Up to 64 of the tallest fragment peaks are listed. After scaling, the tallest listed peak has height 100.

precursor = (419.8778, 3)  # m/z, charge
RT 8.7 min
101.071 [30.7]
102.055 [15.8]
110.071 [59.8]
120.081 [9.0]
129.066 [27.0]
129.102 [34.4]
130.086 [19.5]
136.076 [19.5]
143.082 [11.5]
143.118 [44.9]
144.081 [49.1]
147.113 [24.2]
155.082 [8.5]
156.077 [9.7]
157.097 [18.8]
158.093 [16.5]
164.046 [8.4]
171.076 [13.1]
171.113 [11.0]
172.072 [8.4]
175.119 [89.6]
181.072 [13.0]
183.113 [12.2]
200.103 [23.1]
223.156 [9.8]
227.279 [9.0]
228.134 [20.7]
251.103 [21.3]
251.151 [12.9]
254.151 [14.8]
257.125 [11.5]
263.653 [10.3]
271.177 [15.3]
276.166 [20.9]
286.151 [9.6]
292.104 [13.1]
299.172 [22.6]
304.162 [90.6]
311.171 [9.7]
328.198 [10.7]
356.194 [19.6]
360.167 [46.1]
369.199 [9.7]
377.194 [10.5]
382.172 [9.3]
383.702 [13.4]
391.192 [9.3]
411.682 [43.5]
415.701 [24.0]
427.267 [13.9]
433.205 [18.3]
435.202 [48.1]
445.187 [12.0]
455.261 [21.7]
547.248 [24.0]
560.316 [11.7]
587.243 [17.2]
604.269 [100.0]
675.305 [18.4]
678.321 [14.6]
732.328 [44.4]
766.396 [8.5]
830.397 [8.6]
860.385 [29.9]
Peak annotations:
175.119  y1+ +R
304.162  y2+ +E
433.205  y3+ +E
547.248  y4+ +N
604.269  y5+ +G
675.305  y6+ +A
732.328  y7+ +G
860.385  y9+ +GA
157.097  b2+ +VG
228.134  b3+ +A
299.172  b4+ +A
455.261  b6+ +VG
158.093  y1-NH3+
286.151  y2-H2O+
587.243  y5-NH3+
129.102  a2+
271.177  a4+
427.267  a6+
200.103  int GAA
257.125  int GAGA
102.055  Imm-E
Putative peptide: VGAAVGAGAGNEER (99%)
Modifications: none
Mass error: +0.5 ppm
Intensity explained: 45%
Backbone bonds with an ion: 12 of 13
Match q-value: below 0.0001
Order taken from the database: V1-G2

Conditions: The digesting enzyme was trypsin. The fragmentation method was HCD.